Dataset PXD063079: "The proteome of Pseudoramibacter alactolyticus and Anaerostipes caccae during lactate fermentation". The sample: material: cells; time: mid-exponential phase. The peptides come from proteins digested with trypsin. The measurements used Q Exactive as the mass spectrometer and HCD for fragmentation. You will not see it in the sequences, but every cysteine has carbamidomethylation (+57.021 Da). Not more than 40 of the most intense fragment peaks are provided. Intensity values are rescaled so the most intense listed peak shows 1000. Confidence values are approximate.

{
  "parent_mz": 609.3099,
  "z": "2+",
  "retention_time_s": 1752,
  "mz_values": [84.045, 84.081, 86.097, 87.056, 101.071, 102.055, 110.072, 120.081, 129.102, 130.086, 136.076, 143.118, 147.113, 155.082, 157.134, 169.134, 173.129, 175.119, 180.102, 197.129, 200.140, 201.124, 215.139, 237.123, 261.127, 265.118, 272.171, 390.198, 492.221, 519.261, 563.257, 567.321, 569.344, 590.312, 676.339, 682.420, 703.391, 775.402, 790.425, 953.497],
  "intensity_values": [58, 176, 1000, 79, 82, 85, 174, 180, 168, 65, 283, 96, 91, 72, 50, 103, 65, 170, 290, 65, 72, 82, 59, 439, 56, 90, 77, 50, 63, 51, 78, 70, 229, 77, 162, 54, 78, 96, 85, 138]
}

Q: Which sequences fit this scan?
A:
1. TYYSLSLQDK (prob. 0.99)

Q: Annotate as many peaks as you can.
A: 147.113 -> y1 | 390.198 -> y3 | 590.312 -> y5 | 703.391 -> y6 | 790.425 -> y7 | 953.497 -> y8 | 265.118 -> b2 | 129.102 -> y1-H2O | 130.086 -> y1-NH3 | 237.123 -> a2 | 173.129 -> internal SL-CO | 201.124 -> internal SL | 84.045 -> imm Q-NH3 | 84.081 -> imm K-NH3 | 86.097 -> imm L/I | 101.071 -> imm Q | 136.076 -> imm Y

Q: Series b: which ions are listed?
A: b2.